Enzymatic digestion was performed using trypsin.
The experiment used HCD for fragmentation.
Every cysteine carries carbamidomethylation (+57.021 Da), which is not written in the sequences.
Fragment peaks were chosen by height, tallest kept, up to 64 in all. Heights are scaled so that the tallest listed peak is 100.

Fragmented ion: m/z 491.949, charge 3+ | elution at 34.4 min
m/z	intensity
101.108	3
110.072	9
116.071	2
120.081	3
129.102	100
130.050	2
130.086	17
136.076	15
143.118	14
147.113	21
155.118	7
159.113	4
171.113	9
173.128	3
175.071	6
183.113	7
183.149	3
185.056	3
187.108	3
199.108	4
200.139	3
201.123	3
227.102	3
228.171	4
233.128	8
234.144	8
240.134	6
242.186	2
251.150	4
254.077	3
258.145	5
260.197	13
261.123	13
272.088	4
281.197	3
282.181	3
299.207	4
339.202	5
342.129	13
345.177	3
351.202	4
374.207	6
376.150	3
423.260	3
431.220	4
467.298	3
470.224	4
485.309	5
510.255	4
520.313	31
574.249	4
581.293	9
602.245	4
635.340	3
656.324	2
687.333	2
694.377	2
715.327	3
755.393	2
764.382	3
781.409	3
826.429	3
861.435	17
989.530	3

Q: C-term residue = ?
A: That is lysine (K).

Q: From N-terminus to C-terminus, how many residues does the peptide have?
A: It has 13 residues.

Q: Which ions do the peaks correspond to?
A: y1 +K = 147.113 | y2 +L = 260.197 | y3 +Y = 423.260 | y4 +P = 520.313 | y5 +D = 635.340 | y6 +E = 764.382 | y7 +P = 861.435 | y7(2+) = 431.220 | y8 +K = 989.530 | b2 +KA = 200.139 | b3 +V = 299.207 | b5 +SV = 485.309 | y1-H2O = 129.102 | y1-NH3 = 130.086 | y2-H2O = 242.186 | b2-NH3 = 183.113 | b3-H2O = 281.197 | b3-NH3 = 282.181 | b5-H2O = 467.298 | a1 = 101.108 | internal AVS-H2O = 240.134 | internal AVS = 258.145 | internal PED = 342.129 | internal PYL = 374.207 | internal DPY = 376.150 | internal KPED = 470.224 | internal PEDPY = 602.245 | internal PEDPYL = 715.327 | immonium Y = 136.076

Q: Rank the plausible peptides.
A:
1. KAVSVKPEDPYLK, probability 99%

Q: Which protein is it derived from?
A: Interferon induced protein with tetratricpeptide repeats 1B like 1 (Ifit1bl1, E9PXF7), residues 206 to 218 (shared; other genes: 1).